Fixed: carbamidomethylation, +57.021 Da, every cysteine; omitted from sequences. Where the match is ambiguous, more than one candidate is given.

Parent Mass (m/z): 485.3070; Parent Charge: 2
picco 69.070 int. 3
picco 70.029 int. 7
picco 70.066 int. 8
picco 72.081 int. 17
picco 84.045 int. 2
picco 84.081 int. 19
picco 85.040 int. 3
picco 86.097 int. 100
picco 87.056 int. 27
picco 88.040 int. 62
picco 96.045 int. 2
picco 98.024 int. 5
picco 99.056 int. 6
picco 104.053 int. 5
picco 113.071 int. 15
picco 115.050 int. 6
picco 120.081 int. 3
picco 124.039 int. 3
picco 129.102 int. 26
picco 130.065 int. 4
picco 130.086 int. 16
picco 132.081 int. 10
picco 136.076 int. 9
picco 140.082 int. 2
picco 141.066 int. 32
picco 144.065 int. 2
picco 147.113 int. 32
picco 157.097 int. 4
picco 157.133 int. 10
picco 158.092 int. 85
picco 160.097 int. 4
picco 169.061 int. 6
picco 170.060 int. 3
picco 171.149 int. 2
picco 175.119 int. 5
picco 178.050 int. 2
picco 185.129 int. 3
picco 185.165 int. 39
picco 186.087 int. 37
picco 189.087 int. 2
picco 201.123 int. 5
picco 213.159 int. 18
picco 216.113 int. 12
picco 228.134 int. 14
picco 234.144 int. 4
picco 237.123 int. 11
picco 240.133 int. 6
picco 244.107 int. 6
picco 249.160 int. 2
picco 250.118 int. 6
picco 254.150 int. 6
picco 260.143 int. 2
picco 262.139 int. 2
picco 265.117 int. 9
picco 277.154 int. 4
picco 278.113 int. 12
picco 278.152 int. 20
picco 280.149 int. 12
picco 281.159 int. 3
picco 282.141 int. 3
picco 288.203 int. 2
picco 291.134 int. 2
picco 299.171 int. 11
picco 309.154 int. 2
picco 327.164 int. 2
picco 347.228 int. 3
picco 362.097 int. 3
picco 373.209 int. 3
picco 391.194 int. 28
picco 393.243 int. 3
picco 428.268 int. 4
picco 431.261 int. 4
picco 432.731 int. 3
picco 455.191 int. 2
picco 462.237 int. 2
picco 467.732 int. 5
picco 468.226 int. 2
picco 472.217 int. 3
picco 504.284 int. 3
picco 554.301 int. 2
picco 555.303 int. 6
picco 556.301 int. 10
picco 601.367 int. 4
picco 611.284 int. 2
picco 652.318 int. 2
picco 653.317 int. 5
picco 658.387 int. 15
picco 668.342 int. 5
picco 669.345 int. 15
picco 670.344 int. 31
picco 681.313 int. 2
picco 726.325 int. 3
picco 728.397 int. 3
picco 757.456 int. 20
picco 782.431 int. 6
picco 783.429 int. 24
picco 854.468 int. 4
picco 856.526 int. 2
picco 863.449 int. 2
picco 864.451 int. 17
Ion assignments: {"V immonium": 72.081, "K-NH3 immonium": 84.081, "L/I immonium": 86.097, "N immonium": 87.056, "y1-H2O": 129.102, "y1-NH3": 130.086, "y1": 147.113, "a2": 185.165, "b2": 213.159, "int GGI": 228.134, "y4": 431.261, "y6": 601.367, "y7": 658.387, "y8": 757.456, "y9": 856.526}
Best match: IVVGGIGNLK (confidence 0.99)
Modifications: none
Formula: C44H80N12O12
Calculated mass: 968.6019 Da
Error: -2.5 ppm
Explained intensity: 34%
Backbone bonds with an ion: 6 of 9
Protein match: Putative BatD protein (PBR_2050, D8DWL6)
Taxon: Segatella baroniae
Order taken from the database: G5-I6, G7-L9

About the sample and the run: The biological material was derived from Segatella baroniae B14. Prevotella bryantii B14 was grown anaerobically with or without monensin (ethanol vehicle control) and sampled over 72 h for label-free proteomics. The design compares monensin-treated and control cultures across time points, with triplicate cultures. Proteins were digested with trypsin. Spectra from Q Exactive HF, fragmentation method HCD.